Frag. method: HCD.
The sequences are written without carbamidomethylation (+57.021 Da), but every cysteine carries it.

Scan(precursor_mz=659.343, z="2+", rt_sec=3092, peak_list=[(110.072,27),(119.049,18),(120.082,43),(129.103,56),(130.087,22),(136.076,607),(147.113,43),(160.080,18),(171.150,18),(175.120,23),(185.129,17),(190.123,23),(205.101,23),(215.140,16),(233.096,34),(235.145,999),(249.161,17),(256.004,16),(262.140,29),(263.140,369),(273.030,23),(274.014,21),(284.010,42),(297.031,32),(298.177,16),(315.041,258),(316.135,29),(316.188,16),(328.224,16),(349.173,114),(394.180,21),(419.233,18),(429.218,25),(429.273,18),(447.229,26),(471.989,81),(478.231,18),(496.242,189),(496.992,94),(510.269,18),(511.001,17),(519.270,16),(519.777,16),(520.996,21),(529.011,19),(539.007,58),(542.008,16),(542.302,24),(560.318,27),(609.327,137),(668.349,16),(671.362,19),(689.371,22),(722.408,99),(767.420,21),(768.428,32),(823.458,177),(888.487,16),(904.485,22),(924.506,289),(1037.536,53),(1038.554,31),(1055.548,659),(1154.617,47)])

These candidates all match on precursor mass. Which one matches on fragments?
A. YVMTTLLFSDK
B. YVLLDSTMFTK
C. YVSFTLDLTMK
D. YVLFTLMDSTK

A.

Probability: 0.99
Ion assignments:
immonium F: 120.082
y1-18: 129.103
y1-17: 130.087
immonium Y: 136.076
y1: 147.113
int(MT-28): 205.101
int(TL): 215.140
int(MT): 233.096
a2: 235.145
y2: 262.140
b2: 263.140
int(TTL-18): 298.177
int(TTL): 316.188
int(TLL): 328.224
y3: 349.173
b3: 394.180
int(TTLL): 429.273
int(MTTL): 447.229
y4-18: 478.231
y4: 496.242
y9-18^2: 519.270
y9-18^2 M+1: 519.777
y5: 609.327
y6: 722.408
y7: 823.458
y8: 924.506
y9-18: 1037.536
y9: 1055.548
y10: 1154.617